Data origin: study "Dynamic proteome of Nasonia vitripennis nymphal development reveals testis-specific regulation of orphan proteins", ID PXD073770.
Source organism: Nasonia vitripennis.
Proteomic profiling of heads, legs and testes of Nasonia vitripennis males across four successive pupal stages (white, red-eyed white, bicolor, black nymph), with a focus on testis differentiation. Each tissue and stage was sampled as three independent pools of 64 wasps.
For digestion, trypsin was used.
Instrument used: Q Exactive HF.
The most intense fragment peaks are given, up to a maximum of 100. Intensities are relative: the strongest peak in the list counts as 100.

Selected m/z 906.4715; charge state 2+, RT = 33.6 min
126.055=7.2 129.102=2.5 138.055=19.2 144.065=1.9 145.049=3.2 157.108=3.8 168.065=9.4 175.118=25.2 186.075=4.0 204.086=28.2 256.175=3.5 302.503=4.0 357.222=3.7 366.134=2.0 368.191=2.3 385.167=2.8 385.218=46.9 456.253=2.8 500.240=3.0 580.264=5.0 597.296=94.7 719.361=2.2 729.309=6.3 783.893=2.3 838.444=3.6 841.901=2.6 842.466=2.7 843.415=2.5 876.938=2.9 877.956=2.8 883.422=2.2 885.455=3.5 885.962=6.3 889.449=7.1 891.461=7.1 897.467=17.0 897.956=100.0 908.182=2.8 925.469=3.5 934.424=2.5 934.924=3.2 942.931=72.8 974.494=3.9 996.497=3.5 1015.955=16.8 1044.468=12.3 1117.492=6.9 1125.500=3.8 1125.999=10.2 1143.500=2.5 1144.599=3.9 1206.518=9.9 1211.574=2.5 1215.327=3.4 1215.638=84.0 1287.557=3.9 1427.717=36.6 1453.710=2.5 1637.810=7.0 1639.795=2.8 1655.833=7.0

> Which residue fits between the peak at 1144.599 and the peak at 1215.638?
Gap of 71.039 observed, consistent with residue mass 71.037 for alanine (A).

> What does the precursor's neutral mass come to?
By the relation M = (m/z − 1.00728) × 2, M is 1810.928 Da.

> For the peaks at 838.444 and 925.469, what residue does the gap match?
Here the gap is 87.025, a match for serine (S) with its residue mass of 87.032.

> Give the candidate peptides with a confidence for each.
RVEPDAGLSASQQNLAR
Assignment confidence: 0.99

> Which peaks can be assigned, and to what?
{"y1": 175.118, "y9": 974.494, "y11": 1144.599, "y12": 1215.638, "y14": 1427.717, "y16": 1655.833, "b2": 256.175, "b3": 385.218, "b5": 597.296, "b8": 838.444, "b9": 925.469, "b10": 996.497, "b14": 1453.710, "b15++": 783.893, "b16": 1637.810, "y1-H2O": 157.108, "y4-NH3": 456.253, "b3-NH3": 368.191, "b5-NH3": 580.264, "a3": 357.222, "p-H2O++": 897.467, "p-NH3++": 897.956}

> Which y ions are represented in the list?
y1, y9, y11, y12, y14 and y16.

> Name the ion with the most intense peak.
m/z 897.956 is p-NH3++: the whole peptide after loss of ammonia.